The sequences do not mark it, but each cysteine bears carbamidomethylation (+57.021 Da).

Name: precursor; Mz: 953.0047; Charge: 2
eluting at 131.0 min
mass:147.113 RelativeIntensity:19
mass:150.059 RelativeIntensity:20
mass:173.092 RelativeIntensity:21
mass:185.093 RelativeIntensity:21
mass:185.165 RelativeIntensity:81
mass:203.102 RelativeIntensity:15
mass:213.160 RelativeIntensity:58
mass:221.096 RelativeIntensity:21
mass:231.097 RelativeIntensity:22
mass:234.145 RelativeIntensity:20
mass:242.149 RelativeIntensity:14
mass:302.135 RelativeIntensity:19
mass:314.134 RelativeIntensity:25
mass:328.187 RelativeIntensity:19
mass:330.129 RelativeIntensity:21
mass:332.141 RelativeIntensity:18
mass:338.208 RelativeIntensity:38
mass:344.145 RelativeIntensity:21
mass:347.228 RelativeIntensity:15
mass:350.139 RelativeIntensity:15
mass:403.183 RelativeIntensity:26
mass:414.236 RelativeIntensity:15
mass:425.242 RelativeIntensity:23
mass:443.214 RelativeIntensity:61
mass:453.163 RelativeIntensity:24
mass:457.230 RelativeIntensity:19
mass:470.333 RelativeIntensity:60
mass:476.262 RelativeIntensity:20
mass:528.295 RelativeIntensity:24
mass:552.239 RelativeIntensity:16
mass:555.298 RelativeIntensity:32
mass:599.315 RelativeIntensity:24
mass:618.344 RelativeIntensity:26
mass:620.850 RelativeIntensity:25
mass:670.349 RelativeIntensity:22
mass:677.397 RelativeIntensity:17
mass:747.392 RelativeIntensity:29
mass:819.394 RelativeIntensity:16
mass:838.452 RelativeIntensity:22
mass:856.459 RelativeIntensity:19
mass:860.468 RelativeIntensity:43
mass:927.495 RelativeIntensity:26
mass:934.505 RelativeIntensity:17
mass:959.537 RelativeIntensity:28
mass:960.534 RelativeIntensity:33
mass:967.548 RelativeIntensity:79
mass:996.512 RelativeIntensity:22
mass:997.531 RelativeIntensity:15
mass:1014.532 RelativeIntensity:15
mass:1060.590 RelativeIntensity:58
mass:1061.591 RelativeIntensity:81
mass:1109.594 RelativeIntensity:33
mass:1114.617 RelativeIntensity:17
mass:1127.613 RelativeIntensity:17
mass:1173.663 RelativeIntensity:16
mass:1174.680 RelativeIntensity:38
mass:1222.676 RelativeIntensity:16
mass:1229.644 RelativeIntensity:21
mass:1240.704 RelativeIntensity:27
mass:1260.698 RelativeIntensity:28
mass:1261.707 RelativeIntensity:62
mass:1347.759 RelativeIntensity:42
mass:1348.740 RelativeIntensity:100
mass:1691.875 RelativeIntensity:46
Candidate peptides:
* TALQNAASVASLLITTEAM [99%]
Molecular formula: C81H141N21O29S | Calculated mass: 1903.9925 Da | Share of listed intensity explained: 18% | Bonds covered: 13 of 18 | Specificity: one end was not made by the enzyme
Fragment annotation:
- y1, 150.06
- y2, 221.10
- y3, 350.14
- y5, 552.24
- b2, 173.09
- b4, 414.24
- b6, 599.32
- b7, 670.35
- b9, 856.46
- b10, 927.50
- b11, 1014.53
- b12, 1127.61
- b13, 1240.70
- b9-H2O, 838.45
- b11-H2O, 996.51
- b12-H2O, 1109.59
- b13-H2O, 1222.68

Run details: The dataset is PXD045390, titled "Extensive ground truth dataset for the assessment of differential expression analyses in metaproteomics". The peptides come from proteins digested with trypsin. Instrument and fragmentation method: Orbitrap Exploris 480, HCD.